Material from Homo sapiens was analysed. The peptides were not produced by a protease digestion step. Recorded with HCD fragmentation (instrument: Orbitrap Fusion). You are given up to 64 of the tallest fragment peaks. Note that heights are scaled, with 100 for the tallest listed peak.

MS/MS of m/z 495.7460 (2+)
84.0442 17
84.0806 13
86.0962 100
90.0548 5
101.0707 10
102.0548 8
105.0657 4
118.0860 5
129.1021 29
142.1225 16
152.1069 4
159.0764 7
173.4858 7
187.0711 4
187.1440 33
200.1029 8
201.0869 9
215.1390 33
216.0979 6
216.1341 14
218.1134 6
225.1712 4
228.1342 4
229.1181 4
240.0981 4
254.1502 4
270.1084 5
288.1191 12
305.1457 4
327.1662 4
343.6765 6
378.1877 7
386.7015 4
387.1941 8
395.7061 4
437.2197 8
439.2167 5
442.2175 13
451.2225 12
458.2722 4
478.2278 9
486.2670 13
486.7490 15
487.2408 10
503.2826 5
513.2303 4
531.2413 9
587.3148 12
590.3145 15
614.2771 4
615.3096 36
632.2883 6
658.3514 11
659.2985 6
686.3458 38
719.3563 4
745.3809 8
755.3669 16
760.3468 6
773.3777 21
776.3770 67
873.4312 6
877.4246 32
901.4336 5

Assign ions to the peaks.
y1+ +A = 90.0548 | y2+ +Q = 218.1134 | y3+ +S = 305.1457 | b4+ = 486.2670 | b5+ +E = 615.3096 | b6+ +A = 686.3458 | b6++ = 343.6765 | b7+ +S = 773.3777 | b7++ = 387.1941 | b8+ +Q = 901.4336 | b8++ = 451.2225 | y2-H2O+ = 200.1029 | y2-NH3+ = 201.0869 | y3-NH3+ = 288.1191 | b7-H2O+ = 755.3669 | b7-H2O++ = 378.1877 | b8-H2O++ = 442.2175 | a4+ = 458.2722 | a5+ = 587.3148 | a6+ = 658.3514 | a7+ = 745.3809 | internal-AS = 159.0764 | internal-SQ = 216.0979 | Imm-E-H2O = 84.0442 | Imm-L/I = 86.0962 | Imm-Q = 101.0707 | Imm-E = 102.0548

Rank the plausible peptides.
RLSEEASQA - firm, 99%

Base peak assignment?
That's Imm-L/I at m/z 86.0962, in other words the immonium ion of leucine or isoleucine.

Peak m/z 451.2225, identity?
The ion b8++ accounts for m/z 451.2225: the first 8 residues (RLSEEASQ), charge 2+.

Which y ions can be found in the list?
y1, y2 and y3.

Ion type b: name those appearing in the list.
b4, b5, b6, b7 and b8.